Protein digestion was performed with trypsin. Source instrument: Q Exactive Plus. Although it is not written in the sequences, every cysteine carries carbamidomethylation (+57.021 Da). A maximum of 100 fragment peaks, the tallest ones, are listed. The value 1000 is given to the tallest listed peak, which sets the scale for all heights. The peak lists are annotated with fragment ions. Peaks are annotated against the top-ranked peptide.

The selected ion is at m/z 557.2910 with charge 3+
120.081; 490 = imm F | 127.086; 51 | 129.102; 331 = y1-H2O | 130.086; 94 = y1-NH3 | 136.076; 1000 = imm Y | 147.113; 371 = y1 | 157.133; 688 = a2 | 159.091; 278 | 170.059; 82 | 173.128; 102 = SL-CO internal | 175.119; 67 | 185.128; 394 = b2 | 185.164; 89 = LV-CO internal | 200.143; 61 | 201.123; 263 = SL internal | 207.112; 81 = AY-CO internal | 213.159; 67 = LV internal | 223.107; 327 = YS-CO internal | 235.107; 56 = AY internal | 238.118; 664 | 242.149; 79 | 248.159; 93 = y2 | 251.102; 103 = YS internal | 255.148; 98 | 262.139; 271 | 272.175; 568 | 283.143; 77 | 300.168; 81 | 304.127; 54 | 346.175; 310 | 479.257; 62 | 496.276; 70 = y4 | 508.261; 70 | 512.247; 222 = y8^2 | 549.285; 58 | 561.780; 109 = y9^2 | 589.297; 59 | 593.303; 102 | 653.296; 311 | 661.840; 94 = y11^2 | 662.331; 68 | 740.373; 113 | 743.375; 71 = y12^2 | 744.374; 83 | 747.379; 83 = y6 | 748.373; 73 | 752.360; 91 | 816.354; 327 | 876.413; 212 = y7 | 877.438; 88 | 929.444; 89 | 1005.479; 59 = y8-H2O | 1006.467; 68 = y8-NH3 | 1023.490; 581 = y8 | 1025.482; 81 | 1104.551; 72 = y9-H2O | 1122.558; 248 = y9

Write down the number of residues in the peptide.
14 residues.

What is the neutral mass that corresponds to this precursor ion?
1668.851 Da, which is the difference m/z − 1.00728 multiplied by 3.

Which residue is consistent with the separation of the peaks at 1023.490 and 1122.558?
A residue mass of 99.068, that of valine (V), matches the observed gap of 99.068.

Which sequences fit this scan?
LAYSLVFENHTFTK
Estimated probability: 99%

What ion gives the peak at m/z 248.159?
mz=248.159; ion=y2; description=the last 2 residues (TK), charge 1+

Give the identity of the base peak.
That peak, m/z 136.076, is imm Y: the immonium ion of tyrosine.

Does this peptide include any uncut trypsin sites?
No missed sites.

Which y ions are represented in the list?
y1, y2, y4, y6, y7, y8, y9, y11 and y12.